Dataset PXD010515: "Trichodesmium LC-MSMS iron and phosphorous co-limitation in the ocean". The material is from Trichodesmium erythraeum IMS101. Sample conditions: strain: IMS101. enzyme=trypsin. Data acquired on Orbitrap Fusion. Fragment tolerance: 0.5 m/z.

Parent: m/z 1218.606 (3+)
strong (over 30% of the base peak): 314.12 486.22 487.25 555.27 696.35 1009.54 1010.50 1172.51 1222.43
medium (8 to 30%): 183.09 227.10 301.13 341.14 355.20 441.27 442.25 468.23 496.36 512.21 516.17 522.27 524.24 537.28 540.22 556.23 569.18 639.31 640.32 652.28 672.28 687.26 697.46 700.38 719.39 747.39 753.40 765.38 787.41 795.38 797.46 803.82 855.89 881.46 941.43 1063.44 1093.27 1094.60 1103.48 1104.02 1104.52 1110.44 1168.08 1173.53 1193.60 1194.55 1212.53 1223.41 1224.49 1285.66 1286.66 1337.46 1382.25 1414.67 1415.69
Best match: KPESIPIDDVVWNQEDNFIEIYPSEPIPAGNK
Confidence: 0.90
Modified residues: none; Monoisotopic mass: 3652.7937 Da; Bond coverage: 12 of 31; Order taken from the database: K1-E3, S4-I5, D8-V10, W12-I19, P23-E25, P26-I27, P28-K32
Fragment annotation:
| m/z | ion |
|---|---|
| 301.13 | y3-NH3 |
| 355.20 | b3 |
| 468.23 | y5-H2O |
| 486.22 | y5 |
| 487.25 | y5 M+1 |
| 537.28 | b5-H2O |
| 555.27 | b5 |
| 556.23 | b5 M+1 |
| 652.28 | b6 |
| 696.35 | y7 |
| 697.46 | y7 M+1 |
| 747.39 | b7-H2O or b13++ |
| 765.38 | b7 |
| 1009.54 | y10 |
| 1010.50 | y10 M+1 |
| 1094.60 | b10 |
| 1172.51 | y11 |
| 1173.53 | y11 M+1 |
| 1193.60 | b11 |
| 1212.53 | precursor-H2O+++ |
| 1285.66 | y12 |
| 1286.66 | y12 M+1 |
| 1414.67 | y13 |